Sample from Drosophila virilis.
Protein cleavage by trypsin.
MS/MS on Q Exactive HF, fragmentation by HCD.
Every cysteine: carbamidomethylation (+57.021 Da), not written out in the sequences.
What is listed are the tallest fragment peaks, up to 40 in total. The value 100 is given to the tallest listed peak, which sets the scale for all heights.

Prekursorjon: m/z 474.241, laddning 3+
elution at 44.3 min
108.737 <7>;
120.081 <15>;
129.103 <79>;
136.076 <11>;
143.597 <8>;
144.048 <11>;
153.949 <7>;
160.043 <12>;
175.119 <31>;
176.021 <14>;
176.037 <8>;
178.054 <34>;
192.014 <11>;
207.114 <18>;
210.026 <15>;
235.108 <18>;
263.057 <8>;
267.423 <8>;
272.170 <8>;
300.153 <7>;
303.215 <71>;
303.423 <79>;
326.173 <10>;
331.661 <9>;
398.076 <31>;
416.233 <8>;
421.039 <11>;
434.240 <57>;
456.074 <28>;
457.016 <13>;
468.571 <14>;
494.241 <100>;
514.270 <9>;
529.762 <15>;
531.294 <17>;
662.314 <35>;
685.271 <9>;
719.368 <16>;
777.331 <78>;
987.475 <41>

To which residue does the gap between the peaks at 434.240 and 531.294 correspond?
They sit 97.054 apart, and that matches proline (P) (residue mass 97.053).

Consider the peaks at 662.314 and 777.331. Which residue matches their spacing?
Observed difference: 115.017. Matching residue: aspartate (D). Residue mass: 115.027.

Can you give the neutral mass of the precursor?
M = (m/z − 1.00728) × 3 = 1419.701 Da.

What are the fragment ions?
{"y1 +R": 175.12, "y2 +K": 303.22, "y5 +DED": 662.31, "y5(2+)": 331.66, "y6 +D": 777.33, "y8 +PL": 987.48, "y8(2+)": 494.24, "y9(2+) +A": 529.76, "b4": 434.24, "b5 +P": 531.29, "y2-NH3(2+)": 143.60, "b4-H2O": 416.23, "b5-NH3": 514.27, "parent-NH3(3+)": 468.57, "internal-SF-CO": 207.11, "internal-SF": 235.11, "internal-PLD": 326.17, "internal-PLDDED": 685.27, "F immonium": 120.08}

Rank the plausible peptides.
KSFAPLDDEDKR, confident

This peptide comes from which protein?
SAM-dependent MTase RsmB/NOP-type domain-containing protein (Dvir\GJ18081, B4MDU5), residues 30 to 41.